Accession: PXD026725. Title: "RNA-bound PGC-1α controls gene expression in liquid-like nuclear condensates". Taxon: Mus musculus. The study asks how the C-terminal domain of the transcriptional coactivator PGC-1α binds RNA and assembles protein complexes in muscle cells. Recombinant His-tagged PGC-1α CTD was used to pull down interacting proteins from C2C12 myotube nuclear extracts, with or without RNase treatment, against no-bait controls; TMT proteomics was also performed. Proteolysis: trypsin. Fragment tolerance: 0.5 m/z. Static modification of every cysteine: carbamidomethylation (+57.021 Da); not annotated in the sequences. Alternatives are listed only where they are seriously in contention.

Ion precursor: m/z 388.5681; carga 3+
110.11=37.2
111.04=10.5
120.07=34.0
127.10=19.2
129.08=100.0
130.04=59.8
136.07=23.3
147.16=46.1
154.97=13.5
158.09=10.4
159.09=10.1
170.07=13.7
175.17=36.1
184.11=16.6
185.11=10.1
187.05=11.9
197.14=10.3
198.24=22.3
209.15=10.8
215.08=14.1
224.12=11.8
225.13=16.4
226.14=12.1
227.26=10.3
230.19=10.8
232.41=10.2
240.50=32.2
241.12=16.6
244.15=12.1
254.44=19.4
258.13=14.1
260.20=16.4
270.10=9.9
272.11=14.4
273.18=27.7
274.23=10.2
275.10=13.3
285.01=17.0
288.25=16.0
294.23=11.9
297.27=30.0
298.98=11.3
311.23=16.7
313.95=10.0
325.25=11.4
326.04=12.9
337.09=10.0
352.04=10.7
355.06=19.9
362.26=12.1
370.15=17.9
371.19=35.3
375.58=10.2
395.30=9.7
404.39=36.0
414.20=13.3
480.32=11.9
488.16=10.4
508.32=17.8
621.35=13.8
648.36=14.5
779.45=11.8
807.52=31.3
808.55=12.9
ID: HRTLLEGPLK, very high, 99%
Elemental formula: C52H90N16O14; Share of listed intensity explained: 33%; Cleavages seen: 8 of 9; Taxon: Mus musculus; Precursor neutral mass: 1162.682 Da
Marked peaks:
m/z 110.11: immonium H
m/z 129.08: y1-H2O
m/z 147.16: y1
m/z 198.24: b3²⁺
m/z 260.20: y2
m/z 272.11: y5²⁺
m/z 294.23: b2
m/z 311.23: b5²⁺
m/z 395.30: b3
m/z 404.39: b7²⁺
m/z 414.20: y4
m/z 508.32: b4
m/z 621.35: b5
m/z 807.52: b7
m/z 808.55: b7+i